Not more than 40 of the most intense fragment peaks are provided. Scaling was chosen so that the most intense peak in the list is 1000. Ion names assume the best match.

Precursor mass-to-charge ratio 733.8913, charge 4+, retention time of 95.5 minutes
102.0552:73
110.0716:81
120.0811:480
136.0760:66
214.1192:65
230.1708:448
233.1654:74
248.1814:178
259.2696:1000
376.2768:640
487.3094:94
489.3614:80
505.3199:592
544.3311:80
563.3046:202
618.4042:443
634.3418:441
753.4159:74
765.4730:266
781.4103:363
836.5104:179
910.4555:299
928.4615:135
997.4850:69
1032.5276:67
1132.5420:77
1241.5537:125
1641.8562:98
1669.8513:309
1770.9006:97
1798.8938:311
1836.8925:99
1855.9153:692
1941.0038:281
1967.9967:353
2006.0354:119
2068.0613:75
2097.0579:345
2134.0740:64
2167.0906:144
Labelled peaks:
ion	m/z
imm(E)	102.0552
imm(F)	120.0811
cleaved tag	230.1708
y1	376.2768
y2-H2O	487.3094
y2	505.3199
int DAK(+229.16)	544.3311
b3	563.3046
y3	618.4042
b4	634.3418
a5	753.4159
y4	765.4730
b5	781.4103
y5	836.5104
b6	910.4555
b13 2+	928.4615
b7	997.4850
b9	1241.5537
a11	1641.8562
b11	1669.8513
a12	1770.9006
b12	1798.8938
b13	1855.9153
b15	2097.0579
Sequences that fit:
1. (+229.16)-FGEAFESEDAK(+229.16)EGIQAFLEK(+229.16) [0.99]
PTMs: a TMT 6/10/11-plex tag on the N-terminus, a TMT 6/10/11-plex tag on K11 and a TMT 6/10/11-plex tag on K20
Chemical formula: C125[13C]12H209N26[15N]3O41
Error: -3.9 ppm
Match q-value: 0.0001
Organism: Bacillus subtilis
Measured neutral mass: 2931.536 Da
Order not fixed by the main ion series: F1-E3, E8-D9, A10-K11, I14-Q15

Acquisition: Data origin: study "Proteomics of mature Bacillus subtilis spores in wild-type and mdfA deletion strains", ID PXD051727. Origin (species): Bacillus subtilis PY79. Experimental condition: strain: PY79; material: mature spores; extract: high pH reversed-phase peptide fraction; fraction: 5. Digestion protease: trypsin. The instrument was Orbitrap Fusion.